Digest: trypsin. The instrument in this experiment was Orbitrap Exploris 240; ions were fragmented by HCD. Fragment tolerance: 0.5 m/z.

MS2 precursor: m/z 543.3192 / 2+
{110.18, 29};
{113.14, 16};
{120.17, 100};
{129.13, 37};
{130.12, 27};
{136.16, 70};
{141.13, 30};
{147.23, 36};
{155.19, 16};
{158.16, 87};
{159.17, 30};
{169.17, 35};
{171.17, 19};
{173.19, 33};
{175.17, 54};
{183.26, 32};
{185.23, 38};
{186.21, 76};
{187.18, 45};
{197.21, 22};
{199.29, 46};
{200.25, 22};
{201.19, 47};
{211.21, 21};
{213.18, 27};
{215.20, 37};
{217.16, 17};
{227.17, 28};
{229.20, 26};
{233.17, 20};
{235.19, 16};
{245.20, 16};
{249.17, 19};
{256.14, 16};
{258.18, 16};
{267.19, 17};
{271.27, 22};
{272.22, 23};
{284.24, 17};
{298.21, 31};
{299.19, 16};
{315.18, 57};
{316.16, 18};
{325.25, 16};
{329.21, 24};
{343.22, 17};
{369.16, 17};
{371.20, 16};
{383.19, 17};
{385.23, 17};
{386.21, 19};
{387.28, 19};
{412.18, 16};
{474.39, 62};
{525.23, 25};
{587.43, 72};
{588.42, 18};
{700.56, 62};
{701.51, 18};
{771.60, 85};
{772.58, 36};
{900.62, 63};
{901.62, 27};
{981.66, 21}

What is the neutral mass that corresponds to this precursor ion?
Taking the proton mass 1.00728 off the m/z and then multiplying by 2 gives 1084.624 Da.

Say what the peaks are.
y1 = 175.17, y4 = 474.39, y5 = 587.43, y6 = 700.56, y7 = 771.60, y8 = 900.62, b2 = 186.21, b3 = 315.18, b4 = 386.21, y2-17 = 271.27, b2-17 = 169.17, b3-17 = 298.21, b4-17 = 369.16, a2 = 158.16, y5 isotope = 588.42, y6 isotope = 701.51, y7 isotope = 772.58, y8 isotope = 901.62

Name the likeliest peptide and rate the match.
NAEALISVLR (very high)

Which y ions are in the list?
y1, y4, y5, y6, y7 and y8.

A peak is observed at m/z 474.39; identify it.
Assignment for m/z 474.39: y4, i.e. the last 4 residues (SVLR), charge 1+.

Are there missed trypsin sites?
It has none.

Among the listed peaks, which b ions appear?
b2, b3 and b4.